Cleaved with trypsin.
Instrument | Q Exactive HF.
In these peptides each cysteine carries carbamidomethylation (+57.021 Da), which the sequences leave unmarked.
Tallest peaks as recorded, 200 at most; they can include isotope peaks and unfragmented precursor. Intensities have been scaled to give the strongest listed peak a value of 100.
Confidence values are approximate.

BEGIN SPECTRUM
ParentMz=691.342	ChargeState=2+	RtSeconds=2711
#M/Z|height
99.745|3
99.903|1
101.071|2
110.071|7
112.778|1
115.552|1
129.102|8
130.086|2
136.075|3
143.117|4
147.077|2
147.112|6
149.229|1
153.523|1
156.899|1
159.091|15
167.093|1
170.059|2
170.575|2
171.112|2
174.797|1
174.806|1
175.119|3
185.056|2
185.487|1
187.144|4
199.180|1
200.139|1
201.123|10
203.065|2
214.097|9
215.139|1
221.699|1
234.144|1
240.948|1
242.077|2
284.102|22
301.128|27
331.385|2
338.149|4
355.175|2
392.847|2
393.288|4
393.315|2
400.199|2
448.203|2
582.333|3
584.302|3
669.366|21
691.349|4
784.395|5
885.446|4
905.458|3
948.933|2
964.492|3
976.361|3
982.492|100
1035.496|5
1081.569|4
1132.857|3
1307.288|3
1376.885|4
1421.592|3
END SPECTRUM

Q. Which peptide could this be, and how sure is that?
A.
1. WNVPTDSPNPVR	very high

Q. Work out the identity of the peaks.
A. 159.091 [Imm-W], 175.119 [y1], 185.056 [int(DS-H2O)], 203.065 [int(DS)], 284.102 [b2-NH3], 301.128 [b2], 400.199 [b3], 582.333 [y5], 669.366 [y6], 691.349 [precursor++], 784.395 [y7], 885.446 [y8], 964.492 [y9-H2O], 982.492 [y9], 1081.569 [y10]

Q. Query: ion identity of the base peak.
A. m/z 982.492 corresponds to y9, i.e. the last 9 residues (PTDSPNPVR), charge 1+.

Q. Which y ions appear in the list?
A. y1, y5, y6, y7, y8, y9 and y10.

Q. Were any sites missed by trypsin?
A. No, none.

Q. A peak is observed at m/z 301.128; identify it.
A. Peak at m/z 301.128, assigned b2: the first 2 residues (WN), charge 1+.